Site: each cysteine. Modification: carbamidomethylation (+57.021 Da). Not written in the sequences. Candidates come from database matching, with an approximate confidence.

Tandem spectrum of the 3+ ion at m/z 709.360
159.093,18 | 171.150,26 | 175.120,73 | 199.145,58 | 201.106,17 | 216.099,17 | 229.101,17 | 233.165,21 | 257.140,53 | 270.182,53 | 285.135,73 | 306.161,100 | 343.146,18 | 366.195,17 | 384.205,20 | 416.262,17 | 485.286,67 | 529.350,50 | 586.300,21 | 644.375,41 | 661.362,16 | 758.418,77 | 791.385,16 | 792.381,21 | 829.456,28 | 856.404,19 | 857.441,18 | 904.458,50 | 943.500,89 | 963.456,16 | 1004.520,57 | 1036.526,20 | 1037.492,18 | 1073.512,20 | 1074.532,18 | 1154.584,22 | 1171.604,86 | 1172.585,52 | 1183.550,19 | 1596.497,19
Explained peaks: 175.120 (y1), 416.262 (y3), 529.350 (y4), 644.375 (y5), 758.418 (y6), 829.456 (y7), 943.500 (y8), 1074.532 (y9), 1171.604 (y10), 586.300 (y10(2+)), 199.145 (b2), 270.182 (b3), 661.362 (b6), 1183.550 (b10), 171.150 (a2), 201.106 (int. MP-28), 229.101 (int. MP), 343.146 (int. PMN)
Peptide call: VVALYDYMPMNANDLQLR
Est. probability: 90%
Close rivals: none in contention
Monoisotopic mass: 2125.0336 Da | Explained intensity: 50% | Backbone bonds with an ion: 12 of 17 | Source protein: Tyrosine-protein kinase BTK (BTK, Q06187) | Residues: 219-236 | Protein's organism: Homo sapiens | Precursor neutral mass: 2125.058 Da | Order not fixed by the main ion series: L4-D6, Y7-M8, Q16-L17

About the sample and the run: The sample was sourced from Homo sapiens. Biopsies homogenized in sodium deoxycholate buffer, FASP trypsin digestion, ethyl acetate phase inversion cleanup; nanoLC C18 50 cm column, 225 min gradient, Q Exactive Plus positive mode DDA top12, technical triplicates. The sample: material: colon mucosa biopsy (sigmoid); clinical group: ulcerative colitis (non-inflamed tissue); method: nanoLC C18, Q Exactive Plus, positive DDA, label-free. Digestion was done with trypsin. Fragment ions were generated by HCD.